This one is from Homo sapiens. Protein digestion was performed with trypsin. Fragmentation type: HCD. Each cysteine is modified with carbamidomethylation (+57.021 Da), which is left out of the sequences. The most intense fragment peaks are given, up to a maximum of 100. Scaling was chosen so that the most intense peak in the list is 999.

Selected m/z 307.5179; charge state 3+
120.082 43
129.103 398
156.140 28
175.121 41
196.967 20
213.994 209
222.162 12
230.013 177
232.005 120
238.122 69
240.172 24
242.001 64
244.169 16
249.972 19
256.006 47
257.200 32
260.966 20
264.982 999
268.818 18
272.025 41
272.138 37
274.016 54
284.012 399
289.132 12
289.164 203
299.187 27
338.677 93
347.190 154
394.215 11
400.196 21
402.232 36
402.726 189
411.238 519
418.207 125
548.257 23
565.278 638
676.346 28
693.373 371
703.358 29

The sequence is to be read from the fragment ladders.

The precursor has m/z 307.5179 and charge 3+, which gives a neutral mass of 919.532 Da.

y ladder, starting at 19.018 for water plus a proton, read from the C-terminus:
y1 175.121: +156.103 = R
y2 289.164: +114.043 = N
y3 418.207: +129.043 = E
y4 565.278: +147.071 = F
y5 693.373: +128.095 = K
Remaining mass between the last y ion and MH+: 227.17 = a gap (could be K + V, in either order)

So far the sequence reads {227.17}KFENR, with masses in place of the unread parts.

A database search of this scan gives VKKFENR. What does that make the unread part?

The gap of 227.17 is VK, calculated 227.163.
Calculated mass 919.524 Da; observed 919.532 Da.

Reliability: high
Interpreted peaks: y4 (565.28); y6 2+ (411.24); y5 (693.37); y2 (289.16); y6-NH3 2+ (402.73); y5 2+ (347.19); y3 (418.21); y5-NH3 2+ (338.68); Imm-F (120.08); y1 (175.12); y2-NH3 (272.14); y6-H2O 2+ (402.23); int(KK) (257.20); y5-NH3 (676.35); y3-H2O (400.20)